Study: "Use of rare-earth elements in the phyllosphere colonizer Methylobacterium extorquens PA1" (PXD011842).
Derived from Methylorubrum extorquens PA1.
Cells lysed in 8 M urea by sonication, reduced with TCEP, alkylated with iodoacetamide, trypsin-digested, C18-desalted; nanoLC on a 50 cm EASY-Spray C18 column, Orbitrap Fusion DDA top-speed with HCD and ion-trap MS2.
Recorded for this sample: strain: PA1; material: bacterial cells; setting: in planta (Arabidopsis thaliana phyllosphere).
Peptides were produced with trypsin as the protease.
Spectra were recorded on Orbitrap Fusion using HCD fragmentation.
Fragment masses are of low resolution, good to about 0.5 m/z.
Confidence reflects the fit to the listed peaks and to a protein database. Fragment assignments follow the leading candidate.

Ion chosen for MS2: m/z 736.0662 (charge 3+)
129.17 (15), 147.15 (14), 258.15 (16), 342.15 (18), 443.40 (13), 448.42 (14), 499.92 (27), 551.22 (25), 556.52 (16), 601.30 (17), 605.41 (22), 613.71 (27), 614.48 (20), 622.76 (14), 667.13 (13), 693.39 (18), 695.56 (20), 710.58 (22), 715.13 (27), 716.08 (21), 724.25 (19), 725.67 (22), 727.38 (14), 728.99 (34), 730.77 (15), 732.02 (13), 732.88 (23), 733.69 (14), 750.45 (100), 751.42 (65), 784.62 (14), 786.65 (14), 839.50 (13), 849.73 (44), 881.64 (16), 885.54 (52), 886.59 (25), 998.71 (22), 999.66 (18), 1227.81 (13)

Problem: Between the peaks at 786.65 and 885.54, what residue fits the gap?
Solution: For a gap of 98.89, the match is valine (V), with residue mass 99.07.

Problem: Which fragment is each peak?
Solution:
  147.15 y1
  551.22 y4
  693.39 y6
  750.45 y7
  849.73 y8
  786.65 b8
  885.54 b9
  443.40 b9^2+
  998.71 b10
  499.92 b10^2+
  556.52 b11^2+
  613.71 b12^2+
  728.99 b14^2+
  129.17 y1-18
  258.15 b5^2+ or y2-17
  886.59 b9 isotope

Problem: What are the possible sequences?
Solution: {"LTDGKGVDVILDMVGAAYLQK": "confident"}

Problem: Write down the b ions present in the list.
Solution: b8, b9, b10, b11, b12 and b14.